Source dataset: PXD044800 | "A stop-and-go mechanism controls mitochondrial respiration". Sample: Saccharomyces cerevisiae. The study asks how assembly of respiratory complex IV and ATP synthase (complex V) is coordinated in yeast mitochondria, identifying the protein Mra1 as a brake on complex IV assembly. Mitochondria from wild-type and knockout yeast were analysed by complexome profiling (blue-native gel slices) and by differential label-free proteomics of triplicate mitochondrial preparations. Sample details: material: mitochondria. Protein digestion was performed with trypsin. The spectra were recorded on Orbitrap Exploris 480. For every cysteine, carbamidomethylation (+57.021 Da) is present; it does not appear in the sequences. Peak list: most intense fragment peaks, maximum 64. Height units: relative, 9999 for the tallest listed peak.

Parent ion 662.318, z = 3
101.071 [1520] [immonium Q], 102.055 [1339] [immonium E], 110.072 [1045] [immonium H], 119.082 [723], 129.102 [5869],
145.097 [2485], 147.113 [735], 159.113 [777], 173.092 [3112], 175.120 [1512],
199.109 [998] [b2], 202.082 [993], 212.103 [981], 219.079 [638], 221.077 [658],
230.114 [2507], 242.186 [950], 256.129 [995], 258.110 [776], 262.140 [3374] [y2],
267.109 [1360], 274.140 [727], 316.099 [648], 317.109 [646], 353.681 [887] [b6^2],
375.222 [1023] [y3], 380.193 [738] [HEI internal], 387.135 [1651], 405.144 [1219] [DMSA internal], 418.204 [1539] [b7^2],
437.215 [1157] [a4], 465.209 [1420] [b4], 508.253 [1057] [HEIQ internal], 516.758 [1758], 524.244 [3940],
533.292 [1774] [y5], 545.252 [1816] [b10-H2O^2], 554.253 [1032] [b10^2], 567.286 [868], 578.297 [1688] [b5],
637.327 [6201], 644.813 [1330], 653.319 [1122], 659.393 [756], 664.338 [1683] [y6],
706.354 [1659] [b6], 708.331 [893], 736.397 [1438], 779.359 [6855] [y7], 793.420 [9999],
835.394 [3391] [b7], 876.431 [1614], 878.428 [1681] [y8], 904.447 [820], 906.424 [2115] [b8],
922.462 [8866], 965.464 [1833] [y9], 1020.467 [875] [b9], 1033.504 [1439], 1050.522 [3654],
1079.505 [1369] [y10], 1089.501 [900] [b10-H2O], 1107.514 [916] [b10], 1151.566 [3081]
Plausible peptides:
1. TPHEIQEANSVDMSALKD [0.90]
Mods: none; Share of listed intensity explained: 38%; Bonds covered: 13 of 17; Protein's organism: Saccharomyces cerevisiae; Neutral mass: 1983.932 Da; Residues whose order the peaks leave open: T1-P2, H3-E4, S14-A15, K17-D18